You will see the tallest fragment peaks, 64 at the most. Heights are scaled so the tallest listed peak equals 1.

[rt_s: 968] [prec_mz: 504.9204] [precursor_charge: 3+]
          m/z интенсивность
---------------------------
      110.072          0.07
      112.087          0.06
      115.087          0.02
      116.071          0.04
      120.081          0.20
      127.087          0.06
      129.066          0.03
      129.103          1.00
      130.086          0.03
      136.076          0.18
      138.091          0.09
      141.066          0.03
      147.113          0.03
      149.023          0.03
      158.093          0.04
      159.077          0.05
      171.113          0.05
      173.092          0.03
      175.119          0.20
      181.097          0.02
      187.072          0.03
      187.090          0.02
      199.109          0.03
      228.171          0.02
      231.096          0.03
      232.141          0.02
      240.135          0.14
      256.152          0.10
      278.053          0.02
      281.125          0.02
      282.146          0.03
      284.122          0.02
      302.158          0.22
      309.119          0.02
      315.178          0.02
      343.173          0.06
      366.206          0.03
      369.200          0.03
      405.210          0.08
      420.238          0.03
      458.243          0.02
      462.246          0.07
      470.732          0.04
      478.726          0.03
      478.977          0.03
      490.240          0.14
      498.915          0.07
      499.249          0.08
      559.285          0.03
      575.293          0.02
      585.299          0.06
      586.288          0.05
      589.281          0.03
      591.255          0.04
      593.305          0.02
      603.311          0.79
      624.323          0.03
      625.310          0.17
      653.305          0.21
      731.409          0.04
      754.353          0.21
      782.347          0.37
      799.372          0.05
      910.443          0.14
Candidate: [Carbamidomethyl]-REFYEKPTTER
Estimated probability: 50%
Also possible: RE[Carbamidomethyl]FYEKPTTER (25%)
The fragments leave the site open.
Precursor neutral mass: 1511.739 Da
Fragment annotation, assuming the first:
y1 +R: 175.12
y3 +TE: 405.21
y5 +PT: 603.31
y5^2: 302.16
y6 +K: 731.41
y6^2: 366.21
b2 +[Carbamidomethyl]-RE: 343.17
b3 +F: 490.24
b4 +Y: 653.31
b5 +E: 782.35
b6 +K: 910.44
y1-17: 158.09
y5-18: 585.30
y5-17: 586.29
a2: 315.18
a3: 462.25
a4: 625.31
a5: 754.35
precursor-18^3: 498.92
precursor-17^3: 499.25
internal PT-28: 171.11
internal PT-18: 181.10
internal PT: 199.11
internal TE: 231.10
imm. R-17: 112.09
imm. F: 120.08
imm. Y: 136.08

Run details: Experimental condition: method: data-dependent acquisition. enzyme=trypsin. Precursor fragmentation: HCD.